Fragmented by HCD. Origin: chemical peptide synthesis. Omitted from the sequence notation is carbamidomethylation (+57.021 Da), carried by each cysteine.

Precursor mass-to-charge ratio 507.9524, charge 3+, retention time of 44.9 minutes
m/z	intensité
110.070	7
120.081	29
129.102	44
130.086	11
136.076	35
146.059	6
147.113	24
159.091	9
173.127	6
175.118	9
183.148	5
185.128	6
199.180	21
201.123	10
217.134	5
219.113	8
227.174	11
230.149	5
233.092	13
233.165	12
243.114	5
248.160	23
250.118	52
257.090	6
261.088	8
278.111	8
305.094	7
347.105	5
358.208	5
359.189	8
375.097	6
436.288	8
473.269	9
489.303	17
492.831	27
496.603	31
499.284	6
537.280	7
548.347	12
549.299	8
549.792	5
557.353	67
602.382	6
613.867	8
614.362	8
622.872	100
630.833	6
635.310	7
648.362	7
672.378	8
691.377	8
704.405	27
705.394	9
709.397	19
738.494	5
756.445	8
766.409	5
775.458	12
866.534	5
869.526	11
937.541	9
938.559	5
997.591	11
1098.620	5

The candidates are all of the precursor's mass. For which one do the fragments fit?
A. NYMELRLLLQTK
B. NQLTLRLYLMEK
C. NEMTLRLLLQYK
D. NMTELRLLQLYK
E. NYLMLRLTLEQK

It is A, NYMELRLLLQTK. b and y ions matched to peaks: 10 for A, 2 for B, 2 for C, 2 for D and 5 for E.

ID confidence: secure, 99%
Fragment ions: 147.113 y1, 248.160 y2, 489.303 y4, 602.382 y5, 436.288 y7++, 492.831 y8++, 557.353 y9++, 622.872 y10++, 704.405 y11++, 278.111 b2, 129.102 y1-H2O, 130.086 y1-NH3, 230.149 y2-H2O, 358.208 y3-H2O, 359.189 y3-NH3, 548.347 y9-H2O++, 613.867 y10-H2O++, 614.362 y10-NH3++, 261.088 b2-NH3, 250.118 a2, 199.180 int. LL-CO, 227.174 int. LL, 136.076 imm Y